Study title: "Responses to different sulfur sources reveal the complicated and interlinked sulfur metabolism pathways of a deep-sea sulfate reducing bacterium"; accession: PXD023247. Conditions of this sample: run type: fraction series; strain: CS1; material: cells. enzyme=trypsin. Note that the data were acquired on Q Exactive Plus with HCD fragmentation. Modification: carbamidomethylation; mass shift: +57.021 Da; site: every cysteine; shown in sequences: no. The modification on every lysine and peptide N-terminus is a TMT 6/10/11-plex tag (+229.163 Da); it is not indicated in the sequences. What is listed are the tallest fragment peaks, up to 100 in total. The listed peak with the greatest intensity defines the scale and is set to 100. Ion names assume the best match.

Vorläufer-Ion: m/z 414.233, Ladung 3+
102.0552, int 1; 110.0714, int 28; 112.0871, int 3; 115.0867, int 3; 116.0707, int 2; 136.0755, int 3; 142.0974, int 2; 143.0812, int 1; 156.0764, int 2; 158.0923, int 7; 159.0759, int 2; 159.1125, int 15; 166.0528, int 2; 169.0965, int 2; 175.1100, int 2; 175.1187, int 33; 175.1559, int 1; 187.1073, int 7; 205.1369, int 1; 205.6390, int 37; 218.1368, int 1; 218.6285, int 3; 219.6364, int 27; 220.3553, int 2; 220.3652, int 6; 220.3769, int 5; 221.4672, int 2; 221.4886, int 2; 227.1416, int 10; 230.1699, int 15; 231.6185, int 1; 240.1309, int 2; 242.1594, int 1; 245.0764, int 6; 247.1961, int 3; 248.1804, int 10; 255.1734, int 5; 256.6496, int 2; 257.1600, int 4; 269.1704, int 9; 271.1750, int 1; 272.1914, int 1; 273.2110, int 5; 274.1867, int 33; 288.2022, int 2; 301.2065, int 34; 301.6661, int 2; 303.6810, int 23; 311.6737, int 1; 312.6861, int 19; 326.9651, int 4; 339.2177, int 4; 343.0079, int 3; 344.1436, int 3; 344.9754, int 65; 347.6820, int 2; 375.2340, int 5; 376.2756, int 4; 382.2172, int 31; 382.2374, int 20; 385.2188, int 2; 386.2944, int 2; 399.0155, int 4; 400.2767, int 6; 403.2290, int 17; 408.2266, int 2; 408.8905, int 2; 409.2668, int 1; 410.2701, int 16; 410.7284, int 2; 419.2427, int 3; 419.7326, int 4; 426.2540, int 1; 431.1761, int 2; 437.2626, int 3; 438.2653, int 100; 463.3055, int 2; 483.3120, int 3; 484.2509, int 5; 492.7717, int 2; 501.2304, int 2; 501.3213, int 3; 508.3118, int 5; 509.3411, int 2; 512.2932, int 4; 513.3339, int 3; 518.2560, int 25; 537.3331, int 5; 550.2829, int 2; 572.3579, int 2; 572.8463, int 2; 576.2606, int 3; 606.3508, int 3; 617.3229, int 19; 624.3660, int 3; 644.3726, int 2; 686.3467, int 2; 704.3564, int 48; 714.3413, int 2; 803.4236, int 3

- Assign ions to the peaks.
  102.0552 immonium E
110.0714 immonium H
112.0871 immonium R-NH3
158.0923 y1-NH3
159.1125 VS-CO internal
169.0965 VS-H2O internal
175.1187 y1
187.1073 VS internal
219.6364 b2²⁺
230.1699 whole tag
245.0764 DE internal
257.1600 y2-NH3
269.1704 b3²⁺
273.2110 a1
274.1867 y2
301.2065 b1
303.6810 b4-H2O²⁺
312.6861 b4²⁺
344.1436 VDE internal
385.2188 y3-H2O
403.2290 y3
408.2266 parent-H2O³⁺
410.2701 a2
410.7284 b6-H2O²⁺
419.7326 b6²⁺
431.1761 SVDE internal
438.2653 b2
484.2509 b7²⁺
501.2304 y4-NH3
509.3411 a3
518.2560 y4
537.3331 b3
606.3508 b4-H2O
617.3229 y5
624.3660 b4
686.3467 y6-H2O
704.3564 y6
803.4236 y7

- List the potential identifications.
  AHVSVDEVR 99%